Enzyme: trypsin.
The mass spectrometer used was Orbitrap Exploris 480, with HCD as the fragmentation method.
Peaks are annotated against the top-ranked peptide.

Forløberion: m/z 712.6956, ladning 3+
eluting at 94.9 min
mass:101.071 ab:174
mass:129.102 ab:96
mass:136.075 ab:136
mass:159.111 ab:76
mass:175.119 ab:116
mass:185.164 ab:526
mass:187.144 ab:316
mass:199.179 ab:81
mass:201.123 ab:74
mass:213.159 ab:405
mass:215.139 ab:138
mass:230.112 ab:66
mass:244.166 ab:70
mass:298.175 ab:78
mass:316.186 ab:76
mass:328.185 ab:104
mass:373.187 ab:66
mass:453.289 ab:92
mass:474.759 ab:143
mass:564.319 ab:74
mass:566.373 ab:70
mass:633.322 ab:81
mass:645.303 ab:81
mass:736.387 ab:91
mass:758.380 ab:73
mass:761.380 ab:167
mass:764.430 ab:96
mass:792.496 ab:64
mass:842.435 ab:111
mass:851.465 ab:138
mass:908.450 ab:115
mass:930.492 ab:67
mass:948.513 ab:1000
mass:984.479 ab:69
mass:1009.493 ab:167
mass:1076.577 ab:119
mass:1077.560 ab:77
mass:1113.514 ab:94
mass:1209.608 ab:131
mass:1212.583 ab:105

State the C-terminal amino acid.
Arginine, R.

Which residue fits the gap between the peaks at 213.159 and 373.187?
The distance between the peaks is 160.028, which fits the residue mass of cysteine (C) with carbamidomethylation, 160.031.

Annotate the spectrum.
101.071 [Imm-Q]; 175.119 [y(1)]; 185.164 [a(2)]; 201.123 [TV internal]; 213.159 [b(2)]; 230.112 [TQ internal]; 373.187 [b(3)]; 474.759 [y(8)(2+)]; 564.319 [y(4)]; 645.303 [b(6)]; 758.380 [b(7)]; 764.430 [y(6)]; 851.465 [y(7)]; 930.492 [y(8)-H2O]; 948.513 [y(8)]; 1076.577 [y(9)]

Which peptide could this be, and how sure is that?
{"LVC(cam)TGNLNSTQPSTVEFLR": 0.99}

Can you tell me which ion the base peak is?
The ion y(8) accounts for m/z 948.513: the last 8 residues (PSTVEFLR), charge 1+.

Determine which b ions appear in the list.
b2, b3, b6 and b7.